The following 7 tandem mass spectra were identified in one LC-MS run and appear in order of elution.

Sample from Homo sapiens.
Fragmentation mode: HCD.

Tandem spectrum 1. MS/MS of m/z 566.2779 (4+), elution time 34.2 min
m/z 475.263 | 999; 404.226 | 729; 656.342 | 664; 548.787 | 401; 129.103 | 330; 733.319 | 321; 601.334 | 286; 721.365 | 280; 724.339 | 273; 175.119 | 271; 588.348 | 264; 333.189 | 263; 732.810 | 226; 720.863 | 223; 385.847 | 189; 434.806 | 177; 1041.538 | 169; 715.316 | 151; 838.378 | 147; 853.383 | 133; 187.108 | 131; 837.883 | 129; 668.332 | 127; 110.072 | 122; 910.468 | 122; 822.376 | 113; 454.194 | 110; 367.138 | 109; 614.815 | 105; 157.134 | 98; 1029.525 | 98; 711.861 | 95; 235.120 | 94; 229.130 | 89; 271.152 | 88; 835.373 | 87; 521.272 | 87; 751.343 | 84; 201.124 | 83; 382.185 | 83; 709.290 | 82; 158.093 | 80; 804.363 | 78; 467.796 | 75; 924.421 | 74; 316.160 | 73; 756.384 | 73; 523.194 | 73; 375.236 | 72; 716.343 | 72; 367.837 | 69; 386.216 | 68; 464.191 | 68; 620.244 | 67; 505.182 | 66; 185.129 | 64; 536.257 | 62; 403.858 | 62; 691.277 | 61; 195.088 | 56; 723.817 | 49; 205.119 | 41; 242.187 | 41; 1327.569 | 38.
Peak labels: 175.119 y1 +R; 333.189 y3 +SA; 404.226 y4 +A; 475.263 y5 +A; 588.348 y6 +I; 1041.538 y11; 521.272 y11^2+; 656.342 y14^2+ +GGR; 720.863 y15^2+ +E; 756.384 y16^2+ +A; 751.343 b8; 822.376 b9 +A; 837.883 b18^2+; 158.093 y1-NH3; 229.130 y2-NH3; 316.160 y3-NH3; 386.216 y4-H2O; 711.861 y15-H2O^2+; 804.363 b9-H2O; 157.134 int(IA-CO); 185.129 int(IA); 195.088 int(HG); 235.120 int(PH); 271.152 int(GGR); 367.138 int(HGGN[+0.9840]); 454.194 int(PGPSD); 464.191 int(PHGGN[+0.9840]); 110.072 imm(H); 721.365 y15^2+ isotope; 838.378 b18^2+ isotope
Top candidate: LPHGGN[+0.9840]SSAEGGRPGPSDIAASAR
Estimated probability: 0.90
Monoisotopic mass: 2261.0785 Da
Mass error: +1.8 ppm
Protein: Leucine-rich repeat and fibronectin type-III domain-containing protein 4 (LRFN4, Q6PJG9)
Taxon: Homo sapiens
Neutral mass: 2261.082 Da
Residues the ladder does not order: L1-S8, G11-R13, P14-D18, S22-A23

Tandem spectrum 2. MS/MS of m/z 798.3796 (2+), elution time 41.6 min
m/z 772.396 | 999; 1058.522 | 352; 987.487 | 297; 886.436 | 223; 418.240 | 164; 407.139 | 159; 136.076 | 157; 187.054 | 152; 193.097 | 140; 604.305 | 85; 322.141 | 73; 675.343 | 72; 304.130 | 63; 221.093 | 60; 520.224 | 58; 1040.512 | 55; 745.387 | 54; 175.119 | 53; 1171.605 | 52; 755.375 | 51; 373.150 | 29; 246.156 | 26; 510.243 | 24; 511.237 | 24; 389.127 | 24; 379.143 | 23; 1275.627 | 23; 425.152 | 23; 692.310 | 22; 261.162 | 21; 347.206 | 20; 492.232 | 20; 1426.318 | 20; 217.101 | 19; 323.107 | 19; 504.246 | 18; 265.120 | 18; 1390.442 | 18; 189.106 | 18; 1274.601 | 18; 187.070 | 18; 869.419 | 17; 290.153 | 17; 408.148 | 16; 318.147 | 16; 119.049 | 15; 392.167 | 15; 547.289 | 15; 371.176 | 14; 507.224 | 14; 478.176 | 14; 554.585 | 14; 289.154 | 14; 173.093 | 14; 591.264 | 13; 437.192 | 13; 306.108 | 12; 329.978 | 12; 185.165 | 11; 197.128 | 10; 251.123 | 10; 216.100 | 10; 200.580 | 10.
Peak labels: 175.119 y1 +R; 246.156 y2 +A; 347.206 y3 +T; 418.240 y4 +A; 547.289 y5 +E; 604.305 y6 +G; 675.343 y7 +A; 772.396 y8 +P; 886.436 y9 +N; 987.487 y10 +T; 1058.522 y11 +A; 1171.605 y12 +I; 265.120 b2 +YT; 425.152 b3 +C[+57.0215]; 755.375 y8-NH3; 869.419 y9-NH3; 1040.512 y11-H2O; 407.139 b3-H2O; 520.224 b4-H2O; 591.264 b5-H2O; 692.310 b6-H2O; 173.093 int(AT); 187.070 int(GE); 216.100 int(TN); 136.076 imm(Y)
Top candidate: YTC[+57.0215]IATNPAGEATAR
Estimated probability: 0.99
Monoisotopic mass: 1594.7410 Da
Mass error: +2.3 ppm
Protein: Leucine-rich repeat and fibronectin type-III domain-containing protein 4 (LRFN4, Q6PJG9)
Taxon: Homo sapiens
Neutral mass: 1594.745 Da
Residues the ladder does not order: Y1-T2

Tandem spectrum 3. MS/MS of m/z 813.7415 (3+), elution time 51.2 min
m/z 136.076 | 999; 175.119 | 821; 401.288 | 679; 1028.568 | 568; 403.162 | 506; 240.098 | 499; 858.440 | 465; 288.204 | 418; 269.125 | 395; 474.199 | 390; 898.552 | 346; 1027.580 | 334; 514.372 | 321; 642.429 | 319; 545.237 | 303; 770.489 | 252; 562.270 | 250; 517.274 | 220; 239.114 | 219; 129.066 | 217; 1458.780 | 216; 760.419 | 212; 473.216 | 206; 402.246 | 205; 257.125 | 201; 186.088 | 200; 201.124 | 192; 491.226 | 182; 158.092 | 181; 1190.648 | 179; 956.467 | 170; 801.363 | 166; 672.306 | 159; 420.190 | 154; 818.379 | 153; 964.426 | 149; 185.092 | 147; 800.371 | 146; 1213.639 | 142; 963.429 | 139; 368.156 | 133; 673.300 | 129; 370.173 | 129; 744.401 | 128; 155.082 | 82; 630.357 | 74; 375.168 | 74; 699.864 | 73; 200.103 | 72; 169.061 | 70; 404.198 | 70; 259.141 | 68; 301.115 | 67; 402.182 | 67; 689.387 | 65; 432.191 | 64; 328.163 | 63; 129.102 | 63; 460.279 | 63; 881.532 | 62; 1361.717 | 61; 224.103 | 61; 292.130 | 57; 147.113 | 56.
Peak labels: 175.119 y1 +R; 288.204 y2 +I; 401.288 y3 +L; 514.372 y4 +I; 642.429 y5 +Q; 770.489 y6 +Q; 898.552 y7 +Q; 1027.580 y8 +E; 1190.648 y9 +Y; 1361.717 y11 +GN; 1458.780 y12 +P; 257.125 b2 +QQ; 420.190 b3 +Y; 491.226 b4 +A; 562.270 b5 +A; 818.379 b7 +QQ; 158.092 y1-NH3; 881.532 y7-NH3; 239.114 b2-H2O; 240.098 b2-NH3; 402.182 b3-H2O; 403.162 b3-NH3; 473.216 b4-H2O; 474.199 b4-NH3; 545.237 b5-NH3; 672.306 b6-H2O; 673.300 b6-NH3; 800.371 b7-H2O; 801.363 b7-NH3; 963.429 b8-H2O; 964.426 b8-NH3; 155.082 int(PG); 200.103 int(AQ); 269.125 int(PGN); 292.130 int(QY); 328.163 int(AQQ); 432.191 int(YPGN); 136.076 imm(Y)
Top candidate: QQYAAQQYPGNYEQQQILIR
Estimated probability: 0.99
Monoisotopic mass: 2438.1979 Da
Mass error: +2.0 ppm
Protein: Golgi resident protein GCP60 (ACBD3, Q9H3P7)
Taxon: Homo sapiens
Neutral mass: 2438.203 Da
Residues the ladder does not order: G10-N11

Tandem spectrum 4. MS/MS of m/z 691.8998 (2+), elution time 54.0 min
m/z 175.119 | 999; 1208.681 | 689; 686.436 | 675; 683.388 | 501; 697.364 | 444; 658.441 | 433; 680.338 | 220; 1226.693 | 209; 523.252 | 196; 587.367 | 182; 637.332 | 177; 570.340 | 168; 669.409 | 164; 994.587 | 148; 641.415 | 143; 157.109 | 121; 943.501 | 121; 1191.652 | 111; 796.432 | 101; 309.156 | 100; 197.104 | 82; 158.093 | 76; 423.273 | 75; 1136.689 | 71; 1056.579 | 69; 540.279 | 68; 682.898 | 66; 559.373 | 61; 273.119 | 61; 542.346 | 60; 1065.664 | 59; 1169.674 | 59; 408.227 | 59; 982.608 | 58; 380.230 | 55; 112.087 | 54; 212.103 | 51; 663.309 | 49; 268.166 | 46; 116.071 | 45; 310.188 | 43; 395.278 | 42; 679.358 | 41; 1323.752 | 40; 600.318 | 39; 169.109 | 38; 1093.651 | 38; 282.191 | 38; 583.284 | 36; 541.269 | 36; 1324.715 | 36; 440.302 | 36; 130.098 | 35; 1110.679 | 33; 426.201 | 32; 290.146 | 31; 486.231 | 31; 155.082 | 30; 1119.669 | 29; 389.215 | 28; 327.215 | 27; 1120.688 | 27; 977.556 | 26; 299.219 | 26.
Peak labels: 175.119 y1 +R; 290.146 y2 +D; 389.215 y3 +V; 697.364 y6 +PPN; 796.432 y7 +V; 943.501 y8 +F; 1056.579 y9 +L; 1169.674 y10 +L; 1226.693 y11 +G; 327.215 b3 +RGL; 440.302 b4 +L; 587.367 b5 +F; 686.436 b6 +V; 994.587 b9 +PPN; 1093.651 b10 +V; 1208.681 b11 +D; 157.109 y1-H2O; 158.093 y1-NH3; 273.119 y2-NH3; 486.231 y4-NH3; 583.284 y5-NH3; 679.358 y6-H2O; 680.338 y6-NH3; 197.104 b2-NH3; 310.188 b3-NH3; 423.273 b4-NH3; 570.340 b5-NH3; 669.409 b6-NH3; 977.556 b9-NH3; 1191.652 b11-NH3; 299.219 a3; 559.373 a5; 658.441 a6; 1065.664 a10; 682.898 precursor-H2O^2+; 683.388 precursor-NH3^2+; 212.103 int(PN); 309.156 int(PPN); 408.227 int(VPPN); 426.201 int(PNVD); 523.252 int(PPNVD); 112.087 imm(R-NH3)
Top candidate: RGLLFVPPNVDR
Estimated probability: 0.99
Monoisotopic mass: 1381.7830 Da
Mass error: +1.5 ppm
Protein: Leucine-rich repeat and fibronectin type-III domain-containing protein 4 (LRFN4, Q6PJG9)
Taxon: Homo sapiens
Neutral mass: 1381.785 Da
Residues the ladder does not order: P7-N9

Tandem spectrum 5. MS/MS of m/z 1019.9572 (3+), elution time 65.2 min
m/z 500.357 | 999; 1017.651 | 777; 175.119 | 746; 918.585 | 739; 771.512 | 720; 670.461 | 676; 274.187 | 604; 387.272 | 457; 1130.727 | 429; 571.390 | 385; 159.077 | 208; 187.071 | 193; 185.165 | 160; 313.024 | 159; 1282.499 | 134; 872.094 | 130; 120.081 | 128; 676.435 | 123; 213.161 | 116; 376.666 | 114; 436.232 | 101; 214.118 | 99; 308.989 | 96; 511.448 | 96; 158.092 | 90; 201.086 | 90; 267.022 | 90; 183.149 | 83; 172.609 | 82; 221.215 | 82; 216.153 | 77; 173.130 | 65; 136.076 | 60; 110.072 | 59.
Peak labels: 175.119 y1 +R; 274.187 y2 +V; 387.272 y3 +L; 500.357 y4 +L; 571.390 y5 +A; 670.461 y6 +V; 771.512 y7 +T; 918.585 y8 +F; 1017.651 y9 +V; 1130.727 y10 +L; 436.232 b4; 158.092 y1-NH3; 159.077 int(GT); 185.165 int(VL-CO); 213.161 int(VL); 214.118 int(VGG); 110.072 imm(H); 120.081 imm(F)
Top candidate: QAHVLGGTLTVAVGGVLVAALLVFTVALLVR
Estimated probability: 0.90
Monoisotopic mass: 3056.8478 Da
Mass error: +0.6 ppm
Protein: Leucine-rich repeat and fibronectin type-III domain-containing protein 4 (LRFN4, Q6PJG9)
Taxon: Homo sapiens
Neutral mass: 3056.850 Da
Residues the ladder does not order: Q1-V4, L5-L21

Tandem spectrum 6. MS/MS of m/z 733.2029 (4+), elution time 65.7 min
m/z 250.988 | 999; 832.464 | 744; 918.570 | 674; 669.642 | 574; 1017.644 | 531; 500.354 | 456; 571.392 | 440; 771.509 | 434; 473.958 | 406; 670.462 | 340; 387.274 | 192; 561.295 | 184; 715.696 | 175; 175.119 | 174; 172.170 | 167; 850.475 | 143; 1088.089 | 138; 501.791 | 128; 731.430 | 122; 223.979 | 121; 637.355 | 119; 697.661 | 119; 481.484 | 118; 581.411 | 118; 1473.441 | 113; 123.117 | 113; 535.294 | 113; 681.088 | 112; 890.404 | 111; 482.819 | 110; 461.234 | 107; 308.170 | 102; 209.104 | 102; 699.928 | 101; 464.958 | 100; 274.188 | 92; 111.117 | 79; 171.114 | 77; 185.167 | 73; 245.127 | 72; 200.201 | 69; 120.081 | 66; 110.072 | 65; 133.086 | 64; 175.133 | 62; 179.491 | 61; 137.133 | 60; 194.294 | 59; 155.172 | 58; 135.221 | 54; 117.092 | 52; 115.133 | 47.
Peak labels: 175.119 y1 +R; 274.188 y2 +V; 387.274 y3 +L; 500.354 y4 +L; 571.392 y5 +A; 670.462 y6 +V; 771.509 y7 +T; 918.570 y8 +F; 1017.644 y9 +V; 209.104 b2 +AH; 308.170 b3 +V; 535.294 b6 +LGG; 850.475 b9 +TLT; 731.430 b8-H2O; 832.464 b9-H2O; 501.791 b11-H2O^2+; 171.114 int(LG); 110.072 imm(H); 120.081 imm(F)
Top candidate: AHVLGGTLTVAVGGVLVAALLVFTVALLVR
Estimated probability: 0.90
Monoisotopic mass: 2928.7892 Da
Mass error: -2.3 ppm
Protein: Leucine-rich repeat and fibronectin type-III domain-containing protein 4 (LRFN4, Q6PJG9)
Taxon: Homo sapiens
Neutral mass: 2928.782 Da
Residues the ladder does not order: A1-H2, L4-G6, T7-T9, V10-L21

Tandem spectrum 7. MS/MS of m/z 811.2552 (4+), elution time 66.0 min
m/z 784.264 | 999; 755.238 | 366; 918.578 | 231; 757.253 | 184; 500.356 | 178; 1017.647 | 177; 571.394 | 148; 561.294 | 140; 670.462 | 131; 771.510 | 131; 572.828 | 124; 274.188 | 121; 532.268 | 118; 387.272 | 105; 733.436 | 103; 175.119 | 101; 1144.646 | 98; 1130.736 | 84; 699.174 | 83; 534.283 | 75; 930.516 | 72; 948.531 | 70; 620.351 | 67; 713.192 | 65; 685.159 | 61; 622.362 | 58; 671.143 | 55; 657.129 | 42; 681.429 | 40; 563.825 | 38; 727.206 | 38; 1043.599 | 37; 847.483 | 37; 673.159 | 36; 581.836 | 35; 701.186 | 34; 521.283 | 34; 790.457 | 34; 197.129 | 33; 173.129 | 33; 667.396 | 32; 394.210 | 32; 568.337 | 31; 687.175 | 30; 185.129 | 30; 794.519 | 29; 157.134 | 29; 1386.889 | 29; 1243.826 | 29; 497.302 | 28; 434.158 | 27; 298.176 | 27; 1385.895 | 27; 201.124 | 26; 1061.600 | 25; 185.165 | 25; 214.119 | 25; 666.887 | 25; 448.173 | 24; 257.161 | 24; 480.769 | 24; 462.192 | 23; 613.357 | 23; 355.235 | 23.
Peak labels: 175.119 y1 +R; 274.188 y2 +V; 387.272 y3 +L; 500.356 y4 +L; 571.394 y5 +A; 670.462 y6 +V; 771.510 y7 +T; 918.578 y8 +F; 1017.647 y9 +V; 1130.736 y10 +L; 1243.826 y11 +L; 1385.895 y13 +AA; 185.129 b2 +AL; 521.283 b5 +QAH; 620.351 b6 +V; 733.436 b7 +L; 790.457 b8 +G; 847.483 b9 +G; 948.531 b10 +T; 581.836 b12^2+ +LT; 666.887 b14^2+ +VA; 257.161 y2-NH3; 930.516 b10-H2O; 1043.599 b11-H2O; 1144.646 b12-H2O; 572.828 b12-H2O^2+; 622.362 b13-H2O^2+; 157.134 a2; 173.129 int(TV-CO); 201.124 int(TV); 214.119 int(VGG); 355.235 int(LVAA); 1386.889 y13 isotope
Top candidate: ALQAHVLGGTLTVAVGGVLVAALLVFTVALLVR
Estimated probability: 0.90
Monoisotopic mass: 3240.9690 Da
Mass error: +7.0 ppm
Protein: Leucine-rich repeat and fibronectin type-III domain-containing protein 4 (LRFN4, Q6PJG9)
Taxon: Homo sapiens
Neutral mass: 3240.992 Da
Residues the ladder does not order: A1-L2, Q3-H5, L11-T12, V13-A14, V15-V20